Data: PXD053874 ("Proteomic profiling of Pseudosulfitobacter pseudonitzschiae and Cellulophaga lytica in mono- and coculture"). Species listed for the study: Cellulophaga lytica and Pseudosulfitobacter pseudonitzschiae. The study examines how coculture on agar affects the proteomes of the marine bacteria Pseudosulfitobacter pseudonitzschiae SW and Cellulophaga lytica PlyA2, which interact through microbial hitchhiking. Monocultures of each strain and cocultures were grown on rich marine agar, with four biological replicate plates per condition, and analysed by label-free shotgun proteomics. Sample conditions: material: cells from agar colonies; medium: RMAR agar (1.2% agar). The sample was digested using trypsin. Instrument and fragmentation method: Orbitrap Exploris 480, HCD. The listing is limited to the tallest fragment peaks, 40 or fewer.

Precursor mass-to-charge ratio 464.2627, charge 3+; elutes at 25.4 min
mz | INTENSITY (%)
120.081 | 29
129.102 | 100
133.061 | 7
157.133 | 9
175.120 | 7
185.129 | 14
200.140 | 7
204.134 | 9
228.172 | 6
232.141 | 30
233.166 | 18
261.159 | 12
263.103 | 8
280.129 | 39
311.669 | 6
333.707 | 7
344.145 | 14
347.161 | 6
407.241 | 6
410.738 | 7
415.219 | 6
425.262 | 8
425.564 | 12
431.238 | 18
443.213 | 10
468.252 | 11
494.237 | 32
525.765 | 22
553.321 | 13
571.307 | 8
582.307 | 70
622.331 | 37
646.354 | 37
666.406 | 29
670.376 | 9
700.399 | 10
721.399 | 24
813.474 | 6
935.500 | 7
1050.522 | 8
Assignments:
120.081  immonium F
175.120  y1
228.172  b2
232.141  y2
263.103  int. FD
311.669  y5^2+
344.145  int. LDD
410.738  y7^2+
431.238  y11^3+
443.213  int. LDDV
468.252  y8^2+
494.237  y4
525.765  y9^2+
571.307  b5
582.307  y10^2+
622.331  y5
646.354  y11^2+
670.376  b6
721.399  y6
935.500  y8
1050.522  y9
Matches:
* VKLDDVVKFDGR, probability 0.99
Explained intensity: 56%
Bonds covered: 10 of 11
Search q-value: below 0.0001
Species: Cellulophaga lytica
Stretches of unproven order: F9-D10
Probably co-isolated: LFLQIHR (2+), giving b2 261.159, y3 425.262, y4 553.321, y5 666.406, y6 813.474